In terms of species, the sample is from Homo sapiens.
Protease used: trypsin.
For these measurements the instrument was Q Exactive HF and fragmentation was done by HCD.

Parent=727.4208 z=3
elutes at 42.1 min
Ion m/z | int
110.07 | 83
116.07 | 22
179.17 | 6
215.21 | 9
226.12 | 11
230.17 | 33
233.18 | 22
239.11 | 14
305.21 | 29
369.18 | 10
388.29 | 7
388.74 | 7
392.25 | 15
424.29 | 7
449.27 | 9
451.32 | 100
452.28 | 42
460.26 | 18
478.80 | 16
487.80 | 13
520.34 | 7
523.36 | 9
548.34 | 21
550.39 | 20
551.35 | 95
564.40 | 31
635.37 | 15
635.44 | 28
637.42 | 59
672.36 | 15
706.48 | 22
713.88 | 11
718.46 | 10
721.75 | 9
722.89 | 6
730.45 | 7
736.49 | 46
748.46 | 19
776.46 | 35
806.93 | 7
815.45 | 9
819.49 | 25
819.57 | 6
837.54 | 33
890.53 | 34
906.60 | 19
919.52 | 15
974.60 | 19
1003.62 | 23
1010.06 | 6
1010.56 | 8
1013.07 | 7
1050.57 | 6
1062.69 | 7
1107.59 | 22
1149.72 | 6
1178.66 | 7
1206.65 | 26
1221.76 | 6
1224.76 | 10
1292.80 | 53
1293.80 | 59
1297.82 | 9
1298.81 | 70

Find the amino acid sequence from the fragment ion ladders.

The precursor ion (m/z 727.4208, charge 3+) has a neutral mass of 2179.241 Da.

Beginning at water plus a proton (19.018), read the y ions from the C-terminus:
y1 451.32: +432.30 = K(+304.21)
y2 550.39: +99.07 = V
y3 637.42: +87.03 = S
y4 736.49: +99.07 = V
y5 837.54: +101.05 = T
y6 974.60: +137.06 = H
Interval from the last y ion to the full peptide (MH+): 1205.65 = a gap, left open

b ions in order from the N-terminus, measured from a proton (1.007):
b1 452.28: +451.27 = F with the terminal +304.21
b2 551.35: +99.07 = V
b4 776.46: +225.11 = perhaps P + Q (order unknown)
b5 919.52: +143.06 = E(+14.02)
b6 1050.57: +131.05 = M
b7 1107.59: +57.02 = G
b8 1206.65: +99.06 = V

Partial sequence: [+304.2071]-FV<gap 225.11>E[+14.0157]MGVHTVSVK[+304.2071].

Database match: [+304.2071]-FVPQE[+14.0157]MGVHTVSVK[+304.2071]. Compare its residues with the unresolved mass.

PQ accounts for the 225.11 gap (calc. 225.111).
Whole peptide: calculated 2179.232 Da, measured 2179.241.

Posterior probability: 0.90
Assigned peaks: y1 +K[+304.2071] 451.32; y2 +V 550.39; y3 +S 637.42; y4 +V 736.49; y5 +T 837.54; y6 +H 974.60; y6²⁺ 487.80; y12²⁺ 815.45; b1 +[+304.2071]-F 452.28; b2 +V 551.35; b4 +PQ 776.46; b5 +E[+14.0157] 919.52; b6 +M 1050.57; b7 +G 1107.59; b8 +V 1206.65; b9²⁺ +H 672.36; b10²⁺ +T 722.89; y6-H2O²⁺ 478.80; b10-H2O²⁺ 713.88; b12-H2O²⁺ 806.93; a1 424.29; a2 523.36; a8 1178.66; parent-NH3³⁺ 721.75; internal PQ 226.12; internal HT 239.11; internal PQE[+14.0157] 369.18; imm H 110.07; tag ion 305.21